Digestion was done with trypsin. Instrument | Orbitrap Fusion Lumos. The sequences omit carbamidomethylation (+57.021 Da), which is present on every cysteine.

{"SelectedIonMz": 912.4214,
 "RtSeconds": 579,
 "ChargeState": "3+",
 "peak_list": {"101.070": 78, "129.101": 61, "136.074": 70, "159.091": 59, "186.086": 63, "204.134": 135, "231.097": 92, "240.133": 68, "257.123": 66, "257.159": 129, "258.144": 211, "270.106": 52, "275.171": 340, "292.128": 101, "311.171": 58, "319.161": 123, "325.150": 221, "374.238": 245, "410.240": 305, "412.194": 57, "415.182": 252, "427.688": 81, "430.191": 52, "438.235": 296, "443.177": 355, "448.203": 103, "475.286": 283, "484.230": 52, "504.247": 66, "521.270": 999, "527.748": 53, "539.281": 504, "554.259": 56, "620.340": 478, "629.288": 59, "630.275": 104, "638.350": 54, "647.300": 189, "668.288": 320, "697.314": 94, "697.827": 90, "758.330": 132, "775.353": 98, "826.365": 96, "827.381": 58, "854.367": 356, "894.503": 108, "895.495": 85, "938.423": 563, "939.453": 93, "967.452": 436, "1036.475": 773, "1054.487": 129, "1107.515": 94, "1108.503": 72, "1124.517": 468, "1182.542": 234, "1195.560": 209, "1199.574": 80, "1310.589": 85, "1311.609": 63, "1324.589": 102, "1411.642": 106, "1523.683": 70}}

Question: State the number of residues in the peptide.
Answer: Its length is 25 residues.

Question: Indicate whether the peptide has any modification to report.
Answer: Yes. The peptide carries the following: cyclisation to pyroglutamate on the N-terminus.

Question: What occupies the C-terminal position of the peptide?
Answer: K, that is, lysine.

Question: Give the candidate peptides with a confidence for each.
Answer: (-17.03)-QHGHPQWLSAGQTEASVYQQAEDGK
How sure: 0.99

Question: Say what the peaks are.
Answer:
- y2, 204.134
- y3, 319.161
- y4, 448.203
- y6, 647.300
- y7, 775.353
- y8, 938.423
- y10, 1124.517
- y11, 1195.560
- y12, 1324.589
- b4, 443.177
- b6, 668.288
- b7, 854.367
- b7++, 427.688
- b8, 967.452
- b8++, 484.230
- b9, 1054.487
- b9++, 527.748
- b11, 1182.542
- b12, 1310.589
- b13, 1411.642
- y1-H2O, 129.101
- y4-H2O, 430.191
- y6-H2O, 629.288
- y6-NH3, 630.275
- y7-NH3, 758.330
- b9-H2O, 1036.475
- b10-H2O, 1107.515
- b10-NH3, 1108.503
- b10-H2O++, 554.259
- b13-H2O++, 697.314
- b14-NH3, 1523.683
- a4, 415.182
- a8, 939.453
- internal GQ, 186.086
- internal TE, 231.097
- internal ASV-H2O, 240.133
- internal QQ, 257.123
- internal ASV, 258.144
- internal YQ, 292.128
- internal PQW, 412.194
- imm. Q, 101.070
- imm. Y, 136.074
- imm. W, 159.091

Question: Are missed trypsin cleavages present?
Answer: No missed cleavages.

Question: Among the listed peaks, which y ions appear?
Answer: y2, y3, y4, y6, y7, y8, y10, y11 and y12.

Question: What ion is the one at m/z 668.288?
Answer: At m/z 668.288: b6, corresponding to the first 6 residues (QHGHPQ), charge 1+.

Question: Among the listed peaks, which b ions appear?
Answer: b4, b6, b7, b8, b9, b11, b12 and b13.